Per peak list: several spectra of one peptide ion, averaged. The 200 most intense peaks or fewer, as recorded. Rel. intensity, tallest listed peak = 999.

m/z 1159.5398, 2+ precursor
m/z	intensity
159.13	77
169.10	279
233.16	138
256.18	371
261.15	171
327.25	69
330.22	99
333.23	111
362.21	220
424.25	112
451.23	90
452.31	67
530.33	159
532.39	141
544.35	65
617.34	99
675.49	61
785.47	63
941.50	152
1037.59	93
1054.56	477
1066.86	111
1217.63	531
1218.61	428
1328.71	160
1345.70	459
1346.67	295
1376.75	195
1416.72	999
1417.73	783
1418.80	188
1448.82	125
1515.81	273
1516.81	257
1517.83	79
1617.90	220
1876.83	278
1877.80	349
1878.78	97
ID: ADPASPYTVAQYNSPFEFTGR (90%)
Modified residues: none; Order not fixed by the main ion series: A1-D2, P3-S5, P6-T8, N13-F18, T19-R21
Identified fragments:
159.13,a(2)
169.10,b(2)-H2O
256.18,a(3)
327.25,a(4)
333.23,y(3)
424.25,b(5)-H2O
785.47,b(8)-H2O
1037.59,y(9)-NH3
1054.56,y(9)
1066.86,y(19) 2+
1217.63,y(10)
1218.61,y(10) isotope
1328.71,y(11)-NH3
1345.70,y(11)
1346.67,y(11) isotope
1416.72,y(12)
1417.73,y(12) isotope
1448.82,b(14)-NH3
1515.81,y(13)
1516.81,y(13) isotope
1876.83,y(16)
1877.80,y(16) isotope

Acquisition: This one is from Zea mays. For these spectra the fragmentation method was HCD. Fragment m/z values are accurate only to about 0.5.